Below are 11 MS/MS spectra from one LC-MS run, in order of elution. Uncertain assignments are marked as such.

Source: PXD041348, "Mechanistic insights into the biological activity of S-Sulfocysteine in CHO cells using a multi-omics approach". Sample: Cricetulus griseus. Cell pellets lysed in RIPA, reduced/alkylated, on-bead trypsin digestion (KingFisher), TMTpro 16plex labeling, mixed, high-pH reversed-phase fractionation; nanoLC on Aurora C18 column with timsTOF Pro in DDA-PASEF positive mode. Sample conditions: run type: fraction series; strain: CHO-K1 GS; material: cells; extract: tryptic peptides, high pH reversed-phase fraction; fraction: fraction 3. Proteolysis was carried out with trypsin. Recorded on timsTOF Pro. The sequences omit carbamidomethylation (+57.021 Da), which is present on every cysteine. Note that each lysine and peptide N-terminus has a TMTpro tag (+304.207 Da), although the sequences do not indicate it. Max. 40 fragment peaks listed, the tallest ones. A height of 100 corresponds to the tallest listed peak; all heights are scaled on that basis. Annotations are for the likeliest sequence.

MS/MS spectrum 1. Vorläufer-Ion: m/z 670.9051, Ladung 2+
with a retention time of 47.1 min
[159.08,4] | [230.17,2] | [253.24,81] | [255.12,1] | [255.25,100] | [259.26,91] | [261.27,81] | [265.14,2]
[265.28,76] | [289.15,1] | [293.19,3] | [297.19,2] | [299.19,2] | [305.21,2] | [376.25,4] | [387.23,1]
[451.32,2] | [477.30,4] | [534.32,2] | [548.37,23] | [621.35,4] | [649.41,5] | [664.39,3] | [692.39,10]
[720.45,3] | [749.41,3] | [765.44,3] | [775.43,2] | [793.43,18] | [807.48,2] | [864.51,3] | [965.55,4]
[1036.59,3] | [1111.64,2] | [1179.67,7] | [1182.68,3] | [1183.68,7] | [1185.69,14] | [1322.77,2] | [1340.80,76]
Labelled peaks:
451.32 y1 +K
548.37 y2 +P
649.41 y3 +T
720.45 y4 +A
807.48 y5 +S
864.51 y6 +G
965.55 y7 +T
376.25 b1 +A
477.30 b2 +T
534.32 b3 +G
621.35 b4 +S
692.39 b5 +A
793.43 b6 +T
775.43 b6-H2O
664.39 a5
765.44 a6
1340.80 precursor
305.21 cleaved tag
First choice: ATGSATPK
Conf.: 0.90
Elemental formula: C46[13C]14H103N11[15N]4O18 | Calculated mass: 1339.7957 Da | Intensity explained: 26% | Residues whose order the peaks leave open: none

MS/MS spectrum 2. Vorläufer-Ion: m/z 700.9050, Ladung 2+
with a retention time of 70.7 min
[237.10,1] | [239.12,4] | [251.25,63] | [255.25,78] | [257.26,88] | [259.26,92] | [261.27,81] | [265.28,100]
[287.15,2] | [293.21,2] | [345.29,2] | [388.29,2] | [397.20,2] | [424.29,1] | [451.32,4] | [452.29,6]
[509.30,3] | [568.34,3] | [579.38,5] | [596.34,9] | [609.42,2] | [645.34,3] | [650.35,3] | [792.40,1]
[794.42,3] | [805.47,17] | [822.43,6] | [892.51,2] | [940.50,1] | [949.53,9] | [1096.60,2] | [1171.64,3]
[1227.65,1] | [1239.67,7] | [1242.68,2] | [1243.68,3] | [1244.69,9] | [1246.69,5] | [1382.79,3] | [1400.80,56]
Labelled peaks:
451.32 y1 +K
579.38 y2 +Q
805.47 y4 +PE
892.51 y5 +S
949.53 y6 +G
509.30 b2 +FG
596.34 b3 +S
822.43 b5 +PE
424.29 a1
568.34 a3
1400.80 precursor
First choice: FGSPEQK
Conf.: 0.90
Elemental formula: C51[13C]14H103N11[15N]4O18 | Calculated mass: 1399.7957 Da | Intensity explained: 17% | Residues whose order the peaks leave open: P4-E5

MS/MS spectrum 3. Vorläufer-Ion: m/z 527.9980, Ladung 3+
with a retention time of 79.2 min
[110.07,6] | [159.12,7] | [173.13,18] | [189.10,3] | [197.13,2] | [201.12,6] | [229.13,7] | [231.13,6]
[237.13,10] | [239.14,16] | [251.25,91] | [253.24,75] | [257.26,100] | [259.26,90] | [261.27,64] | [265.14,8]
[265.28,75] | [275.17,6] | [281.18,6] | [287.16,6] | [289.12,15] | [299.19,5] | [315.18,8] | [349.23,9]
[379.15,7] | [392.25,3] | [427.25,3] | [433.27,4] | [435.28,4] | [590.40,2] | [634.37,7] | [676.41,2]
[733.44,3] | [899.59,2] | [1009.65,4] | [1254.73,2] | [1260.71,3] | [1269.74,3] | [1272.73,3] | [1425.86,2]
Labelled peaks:
392.25 b1 +S
634.37 b3 +IE
733.44 b4 +V
590.40 y2-NH3
First choice: SIEVIEKR
Conf.: 0.90
Elemental formula: C58[13C]14H126N14[15N]4O20 | Calculated mass: 1580.9747 Da | Intensity explained: 2% | Residues whose order the peaks leave open: I2-E3, I5-R8

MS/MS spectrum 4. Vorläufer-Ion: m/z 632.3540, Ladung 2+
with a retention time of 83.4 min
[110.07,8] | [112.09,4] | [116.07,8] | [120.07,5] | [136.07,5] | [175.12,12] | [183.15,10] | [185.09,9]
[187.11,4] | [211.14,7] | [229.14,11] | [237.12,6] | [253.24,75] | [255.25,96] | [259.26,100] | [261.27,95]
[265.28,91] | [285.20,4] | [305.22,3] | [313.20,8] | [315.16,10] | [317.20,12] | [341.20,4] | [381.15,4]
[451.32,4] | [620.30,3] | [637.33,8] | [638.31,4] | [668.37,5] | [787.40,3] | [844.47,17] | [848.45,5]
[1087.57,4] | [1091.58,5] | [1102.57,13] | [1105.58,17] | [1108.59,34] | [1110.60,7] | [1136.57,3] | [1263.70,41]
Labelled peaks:
175.12 y1 +R
317.20 y3 +AA
844.47 y8
638.31 b3 +DMS
848.45 b5 +PL
620.30 b3-H2O
305.22 cleaved tag
First choice: DMSPLVAAR
Conf.: 0.90
Elemental formula: C48[13C]7H95N13[15N]2O16S | Calculated mass: 1262.6977 Da | Intensity explained: 7% | Residues whose order the peaks leave open: M2-S3, P4-L5

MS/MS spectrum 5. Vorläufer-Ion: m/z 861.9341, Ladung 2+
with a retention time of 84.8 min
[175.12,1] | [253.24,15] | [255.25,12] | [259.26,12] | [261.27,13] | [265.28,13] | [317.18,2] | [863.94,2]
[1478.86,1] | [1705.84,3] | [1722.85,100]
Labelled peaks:
175.12 y1 +R
1722.85 precursor
First choice: QLSAWCGPGSEAR
Conf.: 0.60

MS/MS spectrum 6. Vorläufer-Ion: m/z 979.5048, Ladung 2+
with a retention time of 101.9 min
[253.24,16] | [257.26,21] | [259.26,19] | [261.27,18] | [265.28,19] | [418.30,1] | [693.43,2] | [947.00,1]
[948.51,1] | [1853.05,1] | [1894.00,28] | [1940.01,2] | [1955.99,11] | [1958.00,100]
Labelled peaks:
418.30 b1 +I
693.43 b4 +GAF
1958.00 precursor
First choice: IGAFGYM(ox)ECSAK
Conf.: 0.60

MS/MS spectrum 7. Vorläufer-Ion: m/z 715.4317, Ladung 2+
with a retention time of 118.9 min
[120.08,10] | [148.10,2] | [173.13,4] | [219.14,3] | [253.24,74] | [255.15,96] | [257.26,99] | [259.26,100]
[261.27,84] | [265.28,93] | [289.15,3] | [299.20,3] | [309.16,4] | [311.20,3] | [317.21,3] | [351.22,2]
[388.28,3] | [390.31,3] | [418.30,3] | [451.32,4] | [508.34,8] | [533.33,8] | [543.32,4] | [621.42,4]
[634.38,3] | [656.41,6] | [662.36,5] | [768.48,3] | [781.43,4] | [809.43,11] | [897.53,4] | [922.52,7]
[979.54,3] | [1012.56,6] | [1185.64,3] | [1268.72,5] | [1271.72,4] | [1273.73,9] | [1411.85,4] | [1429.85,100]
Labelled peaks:
451.32 y1 +K
508.34 y2 +G
621.42 y3 +I
768.48 y4 +F
897.53 y5 +E
1012.56 y6 +D
418.30 b1 +I
533.33 b2 +D
662.36 b3 +E
809.43 b4 +F
922.52 b5 +I
979.54 b6 +G
390.31 a1
634.38 a3
781.43 a4
1429.85 precursor
120.08 imm. F
First choice: IDEFIGK
Conf.: 0.90
Elemental formula: C54[13C]14H110N10[15N]4O18 | Calculated mass: 1428.8474 Da | Intensity explained: 24% | Residues whose order the peaks leave open: none

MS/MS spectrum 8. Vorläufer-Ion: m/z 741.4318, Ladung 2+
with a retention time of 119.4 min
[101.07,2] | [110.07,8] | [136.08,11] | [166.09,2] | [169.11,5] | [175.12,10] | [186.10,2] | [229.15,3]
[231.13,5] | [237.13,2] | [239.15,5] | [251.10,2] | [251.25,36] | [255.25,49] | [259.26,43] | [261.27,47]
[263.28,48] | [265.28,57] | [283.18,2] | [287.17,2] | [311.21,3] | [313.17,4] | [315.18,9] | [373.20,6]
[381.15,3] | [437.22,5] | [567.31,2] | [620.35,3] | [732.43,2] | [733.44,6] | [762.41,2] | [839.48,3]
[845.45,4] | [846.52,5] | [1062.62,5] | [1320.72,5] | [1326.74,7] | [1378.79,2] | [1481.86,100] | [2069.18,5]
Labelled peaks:
175.12 y1 +R
1062.62 y9
620.35 b3 +DVT
733.44 b4 +L
846.52 b5 +L
732.43 precursor-H2O^2
1481.86 precursor
101.07 imm. Q
136.08 imm. Y
First choice: DVTLLYGQLR
Conf.: 0.90
Elemental formula: C61[13C]7H113N15[15N]2O19 | Calculated mass: 1480.8574 Da | Intensity explained: 28% | Residues whose order the peaks leave open: V2-T3, Y6-L9

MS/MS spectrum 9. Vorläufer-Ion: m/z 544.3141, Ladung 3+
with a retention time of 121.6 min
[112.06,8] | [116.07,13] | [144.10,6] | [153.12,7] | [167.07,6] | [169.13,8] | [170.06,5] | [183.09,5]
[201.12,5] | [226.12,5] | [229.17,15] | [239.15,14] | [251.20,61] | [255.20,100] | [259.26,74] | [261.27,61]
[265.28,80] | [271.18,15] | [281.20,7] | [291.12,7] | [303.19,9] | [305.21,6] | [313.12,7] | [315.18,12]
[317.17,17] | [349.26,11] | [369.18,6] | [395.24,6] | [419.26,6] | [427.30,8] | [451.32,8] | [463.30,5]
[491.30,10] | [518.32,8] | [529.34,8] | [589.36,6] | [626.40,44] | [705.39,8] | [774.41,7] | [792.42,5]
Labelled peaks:
529.34 y4
626.40 y5 +P
491.30 b1 +W
705.39 b3 +VD
792.42 b4 +S
271.18 y2-NH3
774.41 b4-H2O
463.30 a1
305.21 cleaved tag
First choice: WVDSNVPQIIR
Conf.: 0.90
Elemental formula: C68[13C]7H120N18[15N]2O20 | Calculated mass: 1629.9163 Da | Intensity explained: 15% | Residues whose order the peaks leave open: V2-D3, N5-V6, Q8-R11

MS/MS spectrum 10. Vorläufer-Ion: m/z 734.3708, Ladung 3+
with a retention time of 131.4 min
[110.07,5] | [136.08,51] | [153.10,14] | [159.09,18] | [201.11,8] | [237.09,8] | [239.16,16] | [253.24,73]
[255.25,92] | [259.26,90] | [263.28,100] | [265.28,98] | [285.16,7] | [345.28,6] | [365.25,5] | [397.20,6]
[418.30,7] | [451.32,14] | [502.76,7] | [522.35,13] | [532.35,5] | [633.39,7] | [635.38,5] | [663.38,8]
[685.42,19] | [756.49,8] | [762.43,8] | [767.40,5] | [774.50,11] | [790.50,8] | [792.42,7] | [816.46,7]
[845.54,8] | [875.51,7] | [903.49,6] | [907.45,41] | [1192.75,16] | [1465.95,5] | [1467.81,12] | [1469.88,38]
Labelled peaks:
451.32 y1 +K
522.35 y2 +A
685.42 y3 +Y
816.46 y4 +M
903.49 y5 +S
418.30 b1 +L
663.38 b3 +MN
792.42 b4 +E
907.45 b5 +D
635.38 a3
136.08 imm. Y
First choice: LMNEDPMYSMYAK
Conf.: 0.99
Elemental formula: C85[13C]14H155N17[15N]4O28S3 | Calculated mass: 2200.0864 Da | Intensity explained: 21% | Residues whose order the peaks leave open: M2-N3, P6-Y8

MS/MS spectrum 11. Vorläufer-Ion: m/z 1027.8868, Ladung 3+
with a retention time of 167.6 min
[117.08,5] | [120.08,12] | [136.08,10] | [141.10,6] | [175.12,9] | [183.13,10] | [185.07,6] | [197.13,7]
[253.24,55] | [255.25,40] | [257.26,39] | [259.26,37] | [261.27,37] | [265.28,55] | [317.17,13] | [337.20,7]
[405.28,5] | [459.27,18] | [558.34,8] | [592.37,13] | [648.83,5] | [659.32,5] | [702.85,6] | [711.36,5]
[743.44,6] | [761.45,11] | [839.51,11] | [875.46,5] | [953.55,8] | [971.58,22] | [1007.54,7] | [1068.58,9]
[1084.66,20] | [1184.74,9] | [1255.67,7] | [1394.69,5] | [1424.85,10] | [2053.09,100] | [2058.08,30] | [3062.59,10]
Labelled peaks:
175.12 y1 +R
459.27 y4 +ANV
558.34 y5 +V
839.51 y8 +PAL
953.55 y9 +N
1068.58 y10 +D
761.45 b4
971.58 b6 +PL
1084.66 b7 +I
743.44 b4-H2O
405.28 a1
First choice: QLQSPLIVQLCDQWDNPALVANVR
Conf.: 0.90
Elemental formula: C130[13C]7H222N36[15N]2O40S | Calculated mass: 3080.6402 Da | Intensity explained: 19% | Residues whose order the peaks leave open: Q1-S4, P5-L6, V8-W14, P17-L19, A21-V23